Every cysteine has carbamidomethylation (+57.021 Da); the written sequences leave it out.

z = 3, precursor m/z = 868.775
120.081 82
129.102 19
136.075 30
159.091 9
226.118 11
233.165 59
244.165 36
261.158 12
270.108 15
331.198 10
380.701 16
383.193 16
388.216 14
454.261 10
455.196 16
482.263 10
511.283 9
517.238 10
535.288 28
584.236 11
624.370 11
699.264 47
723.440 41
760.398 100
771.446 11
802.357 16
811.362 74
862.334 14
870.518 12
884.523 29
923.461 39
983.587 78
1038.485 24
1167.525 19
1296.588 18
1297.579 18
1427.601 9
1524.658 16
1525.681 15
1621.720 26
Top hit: LFGPDLKLVPPMEEDYPQFGSPK, 99%
Formula: C122H182N26O35S
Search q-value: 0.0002
Protein's organism: Homo sapiens
Measured neutral mass: 2603.303 Da
Order not fixed by the main ion series: L1-F2, G3-K7, P17-Q18, P22-K23
Peak annotations: immonium F = 120.08, y1-H2O = 129.10, immonium Y = 136.08, int(PQ) = 226.12, a2 = 233.17, y2 = 244.17, b2 = 261.16, int(GPD) = 270.11, y3 = 331.20, y7++ = 380.70, int(GPDL) = 383.19, y4 = 388.22, int(PPME) = 455.20, int(PQFGS) = 517.24, y5 = 535.29, int(PPMEE) = 584.24, int(PPMEED) = 699.26, y7 = 760.40, b7 = 771.45, y14-H2O++ = 802.36, y14++ = 811.36, b8 = 884.52, y8 = 923.46, b9 = 983.59, y9 = 1038.49, y10 = 1167.53, y11 = 1296.59, y12 = 1427.60, y13 = 1524.66, y14 = 1621.72

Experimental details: Sample origin: Homo sapiens. Sample conditions: material: L-PRF conditioned medium; extract: conditioned medium, 3 kDa ultrafiltration. Proteolysis: trypsin. Fragment spectra were generated by HCD and measured on LTQ Orbitrap Elite.